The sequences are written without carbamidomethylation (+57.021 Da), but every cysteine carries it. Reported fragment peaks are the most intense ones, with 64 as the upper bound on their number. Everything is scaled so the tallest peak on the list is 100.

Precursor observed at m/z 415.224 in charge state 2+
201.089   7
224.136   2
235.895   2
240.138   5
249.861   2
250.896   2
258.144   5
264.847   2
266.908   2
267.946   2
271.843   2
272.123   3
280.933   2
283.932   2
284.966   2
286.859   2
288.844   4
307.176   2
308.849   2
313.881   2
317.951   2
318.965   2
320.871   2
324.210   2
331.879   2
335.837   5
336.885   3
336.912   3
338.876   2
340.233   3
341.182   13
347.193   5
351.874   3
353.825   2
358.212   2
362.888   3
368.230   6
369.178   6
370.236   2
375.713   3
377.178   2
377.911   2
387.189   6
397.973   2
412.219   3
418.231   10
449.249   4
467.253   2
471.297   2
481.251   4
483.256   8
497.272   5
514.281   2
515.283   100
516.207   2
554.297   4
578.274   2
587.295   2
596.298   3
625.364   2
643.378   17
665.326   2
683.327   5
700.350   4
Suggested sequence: KADPEAAK (0.65) / something else (0.35)
Neutral mass: 828.433 Da
Fragment assignments: internal-EA = 201.09 | y5^2 = 258.14 | internal-EAA = 272.12 | internal-PEAA = 369.18 | b4 = 412.22 | y4 = 418.23 | y5-H2O = 497.27 | y5 = 515.28 | b7-H2O = 665.33 | b7 = 683.33

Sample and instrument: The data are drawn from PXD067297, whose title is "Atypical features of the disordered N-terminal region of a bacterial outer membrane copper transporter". Sample organism: Caulobacter vibrioides NA1000. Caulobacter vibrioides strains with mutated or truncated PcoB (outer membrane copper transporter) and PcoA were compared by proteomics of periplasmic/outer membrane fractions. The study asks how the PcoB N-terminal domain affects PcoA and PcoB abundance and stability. Experimental condition: strain: NA1000; medium: PYE. The sample was digested using trypsin. The mass spectrometer used for acquisition was timsTOF Pro.